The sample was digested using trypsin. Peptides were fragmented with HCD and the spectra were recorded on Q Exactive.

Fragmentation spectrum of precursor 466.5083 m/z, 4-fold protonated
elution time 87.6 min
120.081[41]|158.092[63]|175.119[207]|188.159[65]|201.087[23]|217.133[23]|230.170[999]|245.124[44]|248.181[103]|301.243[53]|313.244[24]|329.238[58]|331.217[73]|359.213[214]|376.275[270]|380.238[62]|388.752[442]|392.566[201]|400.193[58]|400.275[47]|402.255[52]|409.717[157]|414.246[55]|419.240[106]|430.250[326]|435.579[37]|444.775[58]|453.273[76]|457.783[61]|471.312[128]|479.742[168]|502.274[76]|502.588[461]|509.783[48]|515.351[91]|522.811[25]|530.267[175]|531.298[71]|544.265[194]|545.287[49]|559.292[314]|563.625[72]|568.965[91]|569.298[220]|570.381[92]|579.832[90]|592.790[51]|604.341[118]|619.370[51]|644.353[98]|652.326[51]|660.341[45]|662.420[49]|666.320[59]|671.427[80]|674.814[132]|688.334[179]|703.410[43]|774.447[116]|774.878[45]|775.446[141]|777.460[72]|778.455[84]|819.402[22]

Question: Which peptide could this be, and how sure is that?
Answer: (tmt)-EAEENREPFRK(tmt) - 99%

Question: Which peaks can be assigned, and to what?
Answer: 120.081 [immonium F]; 201.087 [int(AE)]; 230.170 [whole tag]; 331.217 [a1]; 359.213 [b1]; 376.275 [y1]; 380.238 [y4-NH3²⁺]; 388.752 [y4²⁺]; 392.566 [y7³⁺]; 400.193 [int(ENR)]; 402.255 [a2]; 430.250 [b2]; 435.579 [y8³⁺]; 453.273 [y5²⁺]; 479.742 [b6²⁺]; 502.274 [y10³⁺]; 515.351 [y2-NH3]; 522.811 [y6-NH3²⁺]; 531.298 [a3]; 544.265 [b7²⁺]; 559.292 [b3]; 579.832 [y7-NH3²⁺]; 592.790 [b8²⁺]; 644.353 [y8-NH3²⁺]; 660.341 [a4]; 662.420 [y3-NH3]; 666.320 [b9²⁺]; 688.334 [b4]
Probable second peptide in the scan: (tmt)-VAAVTSR/2 at m/z 466.79, with 175.119 [y1]; 400.275 [b2]; 471.312 [b3]; 570.381 [b4]; 604.341 [y6]; 671.427 [b5]